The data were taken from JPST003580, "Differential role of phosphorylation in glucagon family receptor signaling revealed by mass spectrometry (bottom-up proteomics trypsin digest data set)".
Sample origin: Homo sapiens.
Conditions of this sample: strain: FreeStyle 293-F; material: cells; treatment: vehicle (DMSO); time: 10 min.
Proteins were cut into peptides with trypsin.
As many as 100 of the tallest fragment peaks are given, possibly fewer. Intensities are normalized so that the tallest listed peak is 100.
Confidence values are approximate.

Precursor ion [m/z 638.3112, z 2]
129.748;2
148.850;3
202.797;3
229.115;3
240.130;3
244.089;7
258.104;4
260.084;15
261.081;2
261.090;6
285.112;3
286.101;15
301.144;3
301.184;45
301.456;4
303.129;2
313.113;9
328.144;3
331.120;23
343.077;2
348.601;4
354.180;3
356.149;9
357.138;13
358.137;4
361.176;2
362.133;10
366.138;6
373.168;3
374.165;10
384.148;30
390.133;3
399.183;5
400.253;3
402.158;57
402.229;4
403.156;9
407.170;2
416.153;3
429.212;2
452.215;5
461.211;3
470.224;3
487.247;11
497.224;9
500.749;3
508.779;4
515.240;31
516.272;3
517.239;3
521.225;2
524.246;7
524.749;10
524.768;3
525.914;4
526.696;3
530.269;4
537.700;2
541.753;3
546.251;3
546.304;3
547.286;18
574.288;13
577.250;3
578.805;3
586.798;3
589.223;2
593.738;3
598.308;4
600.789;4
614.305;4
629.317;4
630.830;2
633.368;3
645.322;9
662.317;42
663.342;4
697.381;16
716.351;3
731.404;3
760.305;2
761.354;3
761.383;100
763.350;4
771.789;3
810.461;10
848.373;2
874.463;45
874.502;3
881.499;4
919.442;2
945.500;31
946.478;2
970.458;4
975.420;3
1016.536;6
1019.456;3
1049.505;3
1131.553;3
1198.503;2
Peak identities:
ion	m/z
y3	301.184
y4	400.253
y5	547.286
y6	662.317
y7	761.383
y8	874.463
y9	945.500
y10	1016.536
y10 2+	508.779
y11	1131.553
b3	260.084
b4	331.120
b5	402.158
b6	515.240
b7	614.305
b10	975.420
y5-NH3	530.269
y7-CH4SO	697.381
y8-CH4SO	810.461
y9-CH4SO	881.499
b4-H2O	313.113
b5-H2O	384.148
b6-H2O	497.224
a4	303.129
a5	374.165
a6	487.247
int. GDA	244.089
int. DAA	258.104
int. VDM[+15.9949]	362.133
Possible peptides:
1) SGDAAIVDM[+15.9949]VPGK, probability 99%
Modified residues: oxidation on M9 | Monoisotopic mass: 1274.6177 Da | Precursor mass error: -7.7 ppm | Share of listed intensity explained: 67% | Bond coverage: 9 of 12 | Neutral mass: 1274.608 Da | Order taken from the database: S1-G2, P11-K13